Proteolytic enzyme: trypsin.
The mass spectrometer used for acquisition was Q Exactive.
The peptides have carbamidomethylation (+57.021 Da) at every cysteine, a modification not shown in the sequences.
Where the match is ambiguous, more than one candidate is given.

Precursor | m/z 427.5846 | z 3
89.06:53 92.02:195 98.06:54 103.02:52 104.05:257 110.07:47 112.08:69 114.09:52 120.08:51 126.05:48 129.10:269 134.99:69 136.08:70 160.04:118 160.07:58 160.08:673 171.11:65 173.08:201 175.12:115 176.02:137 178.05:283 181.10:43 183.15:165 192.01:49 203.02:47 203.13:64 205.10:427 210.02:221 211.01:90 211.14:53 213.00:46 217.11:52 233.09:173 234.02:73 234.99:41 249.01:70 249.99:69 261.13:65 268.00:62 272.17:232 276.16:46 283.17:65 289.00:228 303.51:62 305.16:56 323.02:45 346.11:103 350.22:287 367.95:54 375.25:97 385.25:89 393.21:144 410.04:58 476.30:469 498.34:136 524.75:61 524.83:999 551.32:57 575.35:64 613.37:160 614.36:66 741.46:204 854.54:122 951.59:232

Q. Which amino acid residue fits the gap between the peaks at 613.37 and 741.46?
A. The gap is 128.09, which matches lysine (K), residue mass 128.09.

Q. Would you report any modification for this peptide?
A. No, there is none to report.

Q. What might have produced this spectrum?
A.
1. MTPPIKDLLPR: 0.99

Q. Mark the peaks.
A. 104.05 imm(M); 175.12 y(1); 183.15 internal PI-CO; 205.10 a(2); 211.14 internal PI; 233.09 b(2); 272.17 y(2); 350.22 y(9) 3+; 385.25 y(3); 476.30 y(8) 2+; 498.34 y(4); 524.83 y(9) 2+; 575.35 y(10) 2+; 613.37 y(5); 741.46 y(6); 854.54 y(7); 951.59 y(8)